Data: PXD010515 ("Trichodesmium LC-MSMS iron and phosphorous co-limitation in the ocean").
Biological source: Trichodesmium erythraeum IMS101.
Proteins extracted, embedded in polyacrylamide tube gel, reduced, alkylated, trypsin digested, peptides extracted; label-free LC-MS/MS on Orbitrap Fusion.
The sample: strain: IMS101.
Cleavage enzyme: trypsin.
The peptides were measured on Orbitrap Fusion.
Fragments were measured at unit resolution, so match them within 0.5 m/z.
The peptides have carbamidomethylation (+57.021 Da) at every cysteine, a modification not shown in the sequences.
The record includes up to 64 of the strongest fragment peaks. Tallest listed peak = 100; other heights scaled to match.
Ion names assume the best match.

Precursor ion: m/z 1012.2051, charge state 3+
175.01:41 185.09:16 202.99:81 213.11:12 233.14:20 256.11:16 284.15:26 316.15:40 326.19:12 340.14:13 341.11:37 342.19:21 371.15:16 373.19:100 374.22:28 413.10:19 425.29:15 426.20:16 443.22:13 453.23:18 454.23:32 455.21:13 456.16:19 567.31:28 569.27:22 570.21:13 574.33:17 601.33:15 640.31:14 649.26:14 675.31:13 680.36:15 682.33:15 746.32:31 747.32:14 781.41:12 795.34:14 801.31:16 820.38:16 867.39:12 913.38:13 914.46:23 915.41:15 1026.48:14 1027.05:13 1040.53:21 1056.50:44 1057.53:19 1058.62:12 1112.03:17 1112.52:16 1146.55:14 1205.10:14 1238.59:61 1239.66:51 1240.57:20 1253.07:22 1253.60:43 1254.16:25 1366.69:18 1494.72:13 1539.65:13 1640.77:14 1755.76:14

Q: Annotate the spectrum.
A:
  373.19 y3
  601.33 y5
  801.31 y7
  914.46 y8
  1238.59 y12
  1366.69 y13
  820.38 y16^2
  913.38 y18^2
  1026.48 y20^2
  1112.03 y22^2
  1205.10 y23^2
  1253.60 y24^2
  202.99 b2
  316.15 b3
  185.09 b2-H2O
  795.34 b7-H2O
  175.01 y1 or a2
  374.22 y3 isotope
  915.41 y8 isotope
  1239.66 y12 isotope

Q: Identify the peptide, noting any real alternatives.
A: AMIVDPWGLILADTGDKPGVAIAEIDPTR - 99%

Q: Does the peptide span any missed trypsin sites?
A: No.